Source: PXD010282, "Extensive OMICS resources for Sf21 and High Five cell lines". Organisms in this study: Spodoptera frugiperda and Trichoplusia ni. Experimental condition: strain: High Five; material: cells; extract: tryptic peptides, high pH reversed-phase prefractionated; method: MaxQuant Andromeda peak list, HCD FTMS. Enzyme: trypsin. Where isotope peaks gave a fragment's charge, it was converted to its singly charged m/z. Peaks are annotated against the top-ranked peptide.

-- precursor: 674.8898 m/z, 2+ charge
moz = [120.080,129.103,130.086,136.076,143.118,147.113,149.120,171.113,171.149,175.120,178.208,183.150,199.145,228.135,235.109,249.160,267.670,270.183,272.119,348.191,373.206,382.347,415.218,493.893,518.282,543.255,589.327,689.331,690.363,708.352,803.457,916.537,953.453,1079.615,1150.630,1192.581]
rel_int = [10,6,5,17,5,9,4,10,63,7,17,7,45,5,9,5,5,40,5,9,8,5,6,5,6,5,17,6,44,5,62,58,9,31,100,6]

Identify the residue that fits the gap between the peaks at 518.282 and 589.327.
Gap 71.045: alanine (A), residue mass 71.037.

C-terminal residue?
Lysine (K)

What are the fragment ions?
y1	147.113
y4	518.282
y5	589.327
y6	690.363
y7	803.457
y8	916.537
y9	1079.615
y10	1150.630
b2	199.145
b3	270.183
y1-H2O	129.103
y1-NH3	130.086
a2	171.149
int VA-CO	143.118
int VA	171.113
int AY	235.109
int AYL	348.191
int LTAE	415.218
imm Y	136.076

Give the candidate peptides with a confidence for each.
VVAYLLTAEELK (prob. 0.99)

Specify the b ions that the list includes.
b2 and b3.

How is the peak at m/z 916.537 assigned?
The ion y8 gives the peak at m/z 916.537; it corresponds to the last 8 residues (LLTAEELK), charge 1+.